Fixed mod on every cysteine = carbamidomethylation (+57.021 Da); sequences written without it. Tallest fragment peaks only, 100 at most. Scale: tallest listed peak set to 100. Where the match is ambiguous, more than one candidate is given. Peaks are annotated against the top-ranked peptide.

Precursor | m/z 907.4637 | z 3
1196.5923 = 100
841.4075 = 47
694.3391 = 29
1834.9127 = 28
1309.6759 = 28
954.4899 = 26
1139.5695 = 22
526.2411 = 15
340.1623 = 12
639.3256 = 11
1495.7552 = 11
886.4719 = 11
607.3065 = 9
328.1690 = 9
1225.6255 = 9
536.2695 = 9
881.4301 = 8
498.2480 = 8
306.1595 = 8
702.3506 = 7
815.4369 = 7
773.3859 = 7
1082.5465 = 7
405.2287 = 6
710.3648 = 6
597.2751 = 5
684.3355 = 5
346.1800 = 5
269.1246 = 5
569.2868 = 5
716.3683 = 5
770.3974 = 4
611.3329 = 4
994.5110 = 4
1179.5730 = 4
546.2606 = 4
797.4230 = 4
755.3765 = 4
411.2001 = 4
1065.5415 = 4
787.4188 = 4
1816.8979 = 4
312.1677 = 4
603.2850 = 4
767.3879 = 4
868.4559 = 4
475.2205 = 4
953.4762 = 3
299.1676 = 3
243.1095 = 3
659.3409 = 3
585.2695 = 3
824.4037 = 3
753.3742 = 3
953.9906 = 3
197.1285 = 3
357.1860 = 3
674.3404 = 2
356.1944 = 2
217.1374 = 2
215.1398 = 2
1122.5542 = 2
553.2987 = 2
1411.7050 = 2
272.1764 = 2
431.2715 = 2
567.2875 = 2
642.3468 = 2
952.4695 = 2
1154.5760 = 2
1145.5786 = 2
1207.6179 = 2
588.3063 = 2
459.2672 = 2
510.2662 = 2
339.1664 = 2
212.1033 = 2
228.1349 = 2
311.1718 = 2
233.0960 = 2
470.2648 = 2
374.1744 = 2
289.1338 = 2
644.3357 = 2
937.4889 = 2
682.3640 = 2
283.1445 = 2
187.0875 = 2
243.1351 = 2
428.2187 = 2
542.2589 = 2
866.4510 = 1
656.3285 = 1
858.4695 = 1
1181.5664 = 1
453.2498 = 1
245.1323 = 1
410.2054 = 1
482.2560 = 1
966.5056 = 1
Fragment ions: 197.1285 (b2-H2O), 212.1033 (internal PGG), 215.1398 (b2), 217.1374 (internal MI-CO), 228.1349 (internal AGV), 233.0960 (internal TM), 243.1095 (internal GGQ), 243.1351 (internal IE), 245.1323 (internal MI), 269.1246 (internal PGGG), 289.1338 (y2-NH3), 306.1595 (y2), 328.1690 (b3-H2O), 340.1623 (internal PGGGA), 346.1800 (b3), 356.1944 (internal LGGQ), 374.1744 (internal MIE), 405.2287 (y3), 431.2715 (a4), 459.2672 (b4), 475.2205 (internal TMIE), 526.2411 (internal PGGGAW), 536.2695 (y4), 588.3063 (b5), 607.3065 (y5), 659.3409 (b6), 694.3391 (y6), 716.3683 (b7), 797.4230 (b8-H2O), 815.4369 (b8), 841.4075 (y7), 868.4559 (b9-H2O), 886.4719 (b9), 953.4762 (y19++), 954.4899 (y8), 1082.5465 (y9), 1122.5542 (y10-NH3), 1139.5695 (y10), 1179.5730 (y11-NH3), 1196.5923 (y11), 1207.6179 (b14-H2O), 1225.6255 (b14), 1309.6759 (y12), 1411.7050 (b15), 1495.7552 (y13), 1816.8979 (y18-H2O), 1834.9127 (y18)
Rank 1: ITMIEAGVAPGGGAWLGGQLFSAMVMR
Estimated probability: 0.99
Modifications: none | Mass error: +1.6 ppm | Bond coverage: 20 of 26 | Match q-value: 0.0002 | From protein: Thiazole biosynthetic enzyme (SMACR_06409, A0A8S8ZIK3) | Species: Sordaria macrospora | Residues the ladder does not order: I1-T2, P10-A14, M26-R27

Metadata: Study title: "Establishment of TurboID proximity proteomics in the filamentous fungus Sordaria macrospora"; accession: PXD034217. The sample was prepared from Sordaria macrospora. Recorded for this sample: material: mycelium; medium: Sordaria Westergaard's medium with 50 nM biotin and 40 mg/L arginine; time: 4 days growth; treatment: biotin boost 10 µM, 30 min; extract: biotin affinity purification (Strep-Tactin). The protease here was trypsin. Analysis was carried out on Q Exactive HF. Where isotope peaks gave a fragment's charge, it was converted to its singly charged m/z.